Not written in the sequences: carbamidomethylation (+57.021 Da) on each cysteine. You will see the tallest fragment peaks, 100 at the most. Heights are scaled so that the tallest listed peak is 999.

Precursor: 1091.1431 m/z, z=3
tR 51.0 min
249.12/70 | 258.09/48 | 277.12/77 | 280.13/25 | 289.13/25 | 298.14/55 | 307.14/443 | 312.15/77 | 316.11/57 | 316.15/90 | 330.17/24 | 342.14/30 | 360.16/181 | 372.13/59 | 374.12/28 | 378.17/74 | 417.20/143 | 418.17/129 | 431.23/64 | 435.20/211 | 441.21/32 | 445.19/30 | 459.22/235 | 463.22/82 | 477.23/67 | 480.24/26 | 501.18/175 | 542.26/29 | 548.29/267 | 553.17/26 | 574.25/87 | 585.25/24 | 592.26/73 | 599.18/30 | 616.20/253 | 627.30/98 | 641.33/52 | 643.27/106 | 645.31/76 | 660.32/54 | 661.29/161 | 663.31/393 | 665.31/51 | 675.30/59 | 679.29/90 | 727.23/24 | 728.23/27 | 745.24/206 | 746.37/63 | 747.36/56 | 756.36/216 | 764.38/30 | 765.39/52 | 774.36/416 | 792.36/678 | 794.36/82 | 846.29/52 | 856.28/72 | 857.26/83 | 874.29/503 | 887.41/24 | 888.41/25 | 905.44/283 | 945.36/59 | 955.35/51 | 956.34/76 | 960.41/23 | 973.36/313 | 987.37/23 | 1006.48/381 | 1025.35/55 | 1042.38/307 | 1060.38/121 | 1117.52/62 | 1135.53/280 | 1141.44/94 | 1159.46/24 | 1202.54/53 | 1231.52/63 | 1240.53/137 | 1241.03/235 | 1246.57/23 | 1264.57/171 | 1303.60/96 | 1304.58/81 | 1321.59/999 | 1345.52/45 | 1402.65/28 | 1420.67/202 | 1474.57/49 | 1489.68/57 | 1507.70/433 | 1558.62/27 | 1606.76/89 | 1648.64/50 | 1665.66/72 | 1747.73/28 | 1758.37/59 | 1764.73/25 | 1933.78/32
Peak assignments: a2 249.12, internal PC 258.09, b2 277.12, y2-H2O 289.13, internal TVD-H2O 298.14, y2 307.14, internal GEE 316.11, internal TVD 316.15, b3-H2O 360.16, internal PCN 372.13, internal EDE 374.12, b3 378.17, y3-NH3 418.17, y3 435.20, internal EEVS 445.19, b4-H2O 459.22, internal FTVD 463.22, b4 477.23, internal PCNE 501.18, y4 548.29, b5-H2O 574.25, b5 592.26, internal PCNED 616.20, b6-H2O 661.29, y5 663.31, b6 679.29, internal PCNEDE 745.24, b7-H2O 774.36, y7-NH3 888.41, y7 905.44, y8 1006.48, y9-H2O 1117.52, y9 1135.53, y21-H2O++ 1231.52, y21++ 1240.53, y21++ iso1 1241.03, y10 1264.57, y11 1321.59, y12-H2O 1402.65, y12 1420.67, y13-H2O 1489.68, y13 1507.70, y14 1606.76, b14-NH3 1648.64, b14 1665.66, b15 1764.73
Peptide matches:
1. EFTVDSLPCNEDEEVSVGEETLEDLQCK [high]
Modified residues: only the fixed ones
Matched intensity: 62%
Backbone bonds with an ion: 18 of 27
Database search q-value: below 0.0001
Source protein: Ubiquitin-like modifier-activating enzyme 5 (NEZAVI_LOCUS3528, A0A9P0GYT0)
Position in protein: 358-385
Neutral mass: 3270.407 Da
Residues the ladder does not order: E1-F2, P8-E14, L22-E23, C27-K28

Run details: Origin (species): Nezara viridula. Conditions of this sample: material: salivary glands; sex and stage: mature female; extract: soluble protein extract, trypsin digest. Proteins were subjected to digestion with trypsin. MS/MS acquired on Q Exactive Plus.